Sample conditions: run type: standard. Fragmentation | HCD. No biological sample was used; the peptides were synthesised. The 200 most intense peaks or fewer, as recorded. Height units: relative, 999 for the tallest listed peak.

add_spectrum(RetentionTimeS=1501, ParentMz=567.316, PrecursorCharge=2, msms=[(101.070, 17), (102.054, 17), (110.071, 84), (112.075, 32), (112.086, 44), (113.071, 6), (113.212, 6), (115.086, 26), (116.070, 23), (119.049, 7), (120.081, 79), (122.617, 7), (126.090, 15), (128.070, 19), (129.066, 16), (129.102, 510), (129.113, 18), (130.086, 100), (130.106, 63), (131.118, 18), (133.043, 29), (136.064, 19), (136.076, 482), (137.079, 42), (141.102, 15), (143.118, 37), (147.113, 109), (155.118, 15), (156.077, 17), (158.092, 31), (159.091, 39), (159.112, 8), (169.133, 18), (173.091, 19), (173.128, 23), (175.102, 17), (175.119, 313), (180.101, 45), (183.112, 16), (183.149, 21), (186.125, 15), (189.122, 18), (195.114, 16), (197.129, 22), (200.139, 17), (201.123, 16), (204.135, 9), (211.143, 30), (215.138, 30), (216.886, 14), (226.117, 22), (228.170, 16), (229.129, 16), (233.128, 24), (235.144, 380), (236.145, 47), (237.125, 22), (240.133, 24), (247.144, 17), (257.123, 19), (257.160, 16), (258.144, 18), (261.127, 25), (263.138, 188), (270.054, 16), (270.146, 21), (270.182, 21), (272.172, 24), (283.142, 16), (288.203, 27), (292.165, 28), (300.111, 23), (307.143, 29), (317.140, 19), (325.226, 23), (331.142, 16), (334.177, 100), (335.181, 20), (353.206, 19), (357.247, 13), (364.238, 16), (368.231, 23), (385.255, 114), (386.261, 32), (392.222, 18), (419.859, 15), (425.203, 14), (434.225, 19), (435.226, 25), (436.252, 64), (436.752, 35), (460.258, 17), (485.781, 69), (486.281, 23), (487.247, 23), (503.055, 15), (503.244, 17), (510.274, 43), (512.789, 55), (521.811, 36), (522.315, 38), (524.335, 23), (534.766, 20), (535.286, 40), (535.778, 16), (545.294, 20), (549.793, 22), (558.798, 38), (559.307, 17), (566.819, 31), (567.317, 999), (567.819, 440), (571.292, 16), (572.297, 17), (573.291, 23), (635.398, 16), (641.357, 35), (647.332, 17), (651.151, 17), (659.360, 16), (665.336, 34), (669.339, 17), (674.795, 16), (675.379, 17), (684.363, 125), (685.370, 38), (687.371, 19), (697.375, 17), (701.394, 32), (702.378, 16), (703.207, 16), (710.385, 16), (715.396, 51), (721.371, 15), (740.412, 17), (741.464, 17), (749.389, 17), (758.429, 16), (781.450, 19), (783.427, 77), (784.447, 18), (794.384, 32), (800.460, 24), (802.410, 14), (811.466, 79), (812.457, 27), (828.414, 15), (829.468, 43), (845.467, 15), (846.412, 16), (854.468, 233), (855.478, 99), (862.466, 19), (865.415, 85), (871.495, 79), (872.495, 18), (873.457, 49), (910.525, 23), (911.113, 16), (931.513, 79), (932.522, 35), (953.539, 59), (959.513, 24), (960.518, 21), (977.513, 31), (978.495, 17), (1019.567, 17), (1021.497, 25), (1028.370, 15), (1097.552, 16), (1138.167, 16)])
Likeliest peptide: YVAVC[+57.0215]RPLR [high]
Modifications: carbamidomethylation on C5; Elemental formula: C50H84N16O12S; Share of listed intensity explained: 57%; Backbone bonds with an ion: 7 of 8; Precursor neutral mass: 1132.617 Da
Ion assignments:
| m/z | ion |
|---|---|
| 112.086 | Imm-R-NH3 |
| 129.113 | Imm-R |
| 133.043 | Imm-C(cam) |
| 136.076 | Imm-Y |
| 137.079 | Imm-Y iso1 |
| 158.092 | y_1-NH3 |
| 175.119 | y_1 |
| 183.149 | int PL-CO |
| 211.143 | int PL |
| 235.144 | a_2 |
| 236.145 | a_2 iso1 |
| 263.138 | b_2 |
| 270.182 | int VAV |
| 288.203 | y_2 |
| 317.140 | int C[+57.0215]R |
| 331.142 | int AVC[+57.0215] |
| 334.177 | b_3 |
| 335.181 | b_3 iso1 |
| 368.231 | y_3-NH3 |
| 385.255 | y_3 |
| 386.261 | y_3 iso1 |
| 392.222 | y_6-NH3^2+ |
| 436.252 | y_7^2+ |
| 436.752 | y_7^2+ iso1 |
| 485.781 | y_8^2+ |
| 486.281 | y_8^2+ iso1 |
| 487.247 | int AVC[+57.0215]R |
| 524.335 | y_4-NH3 |
| 558.798 | precursor-NH3^2+ |
| 567.317 | precursor^2+ |
| 567.819 | precursor^2+ iso1 |
| 684.363 | y_5-NH3 |
| 685.370 | y_5-NH3 iso1 |
| 701.394 | y_5 |
| 749.389 | b_6 |
| 783.427 | y_6-NH3 |
| 800.460 | y_6 |
| 828.414 | b_7-H2O |
| 854.468 | y_7-NH3 |
| 855.478 | y_7-NH3 iso1 |
| 871.495 | y_7 |
| 872.495 | y_7 iso1 |
| 931.513 | a_8 |
| 932.522 | a_8 iso1 |
| 953.539 | y_8-NH3 |
| 959.513 | b_8 |
| 960.518 | b_8 iso1 |